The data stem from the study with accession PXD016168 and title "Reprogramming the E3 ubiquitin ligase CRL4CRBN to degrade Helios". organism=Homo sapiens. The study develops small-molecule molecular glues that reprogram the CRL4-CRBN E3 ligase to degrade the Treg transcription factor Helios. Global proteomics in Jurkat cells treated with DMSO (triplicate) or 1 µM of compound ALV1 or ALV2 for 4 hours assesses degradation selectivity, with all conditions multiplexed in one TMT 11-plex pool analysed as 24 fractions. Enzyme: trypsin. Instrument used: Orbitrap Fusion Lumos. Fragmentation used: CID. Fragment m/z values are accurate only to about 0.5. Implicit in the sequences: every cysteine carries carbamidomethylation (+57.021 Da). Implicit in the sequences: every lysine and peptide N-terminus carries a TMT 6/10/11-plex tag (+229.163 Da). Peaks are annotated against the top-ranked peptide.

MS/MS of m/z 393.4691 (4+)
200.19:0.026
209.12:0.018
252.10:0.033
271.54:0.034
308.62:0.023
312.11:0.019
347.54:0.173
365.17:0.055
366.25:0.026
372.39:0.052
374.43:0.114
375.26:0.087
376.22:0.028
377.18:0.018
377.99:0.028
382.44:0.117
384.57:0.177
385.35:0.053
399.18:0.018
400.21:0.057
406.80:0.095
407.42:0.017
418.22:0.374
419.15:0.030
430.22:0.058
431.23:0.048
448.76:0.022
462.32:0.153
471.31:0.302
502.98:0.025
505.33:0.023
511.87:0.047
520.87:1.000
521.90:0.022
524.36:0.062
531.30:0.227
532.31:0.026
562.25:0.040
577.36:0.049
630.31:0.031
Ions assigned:
  312.11 y2 +HR
  399.18 y3 +S
  562.25 y4 +Y
  406.80 y6^2+ +HI
  471.31 y7^2+ +E
  520.87 y8^2+ +V
  347.54 y8^3+
  577.36 y9^2+ +L
  418.22 b2 +ST
  531.30 b3 +L
  448.76 b6^2+ +VEH
  505.33 b7^2+ +I
  462.32 y7-H2O^2+
  400.21 b2-H2O
  419.15 b2 isotope
  532.31 b3 isotope
Best candidate: STLVEHIYSHR
Probability correct: 0.99
Elemental formula: C67[13C]4H112N19[15N]O20; Calculated monoisotopic mass: 1569.8466 Da; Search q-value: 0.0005; From protein: Zinc finger protein 747 (ZNF747, Q9BV97); Precursor neutral mass: 1569.847 Da; Stretches of unproven order: S1-T2, H10-R11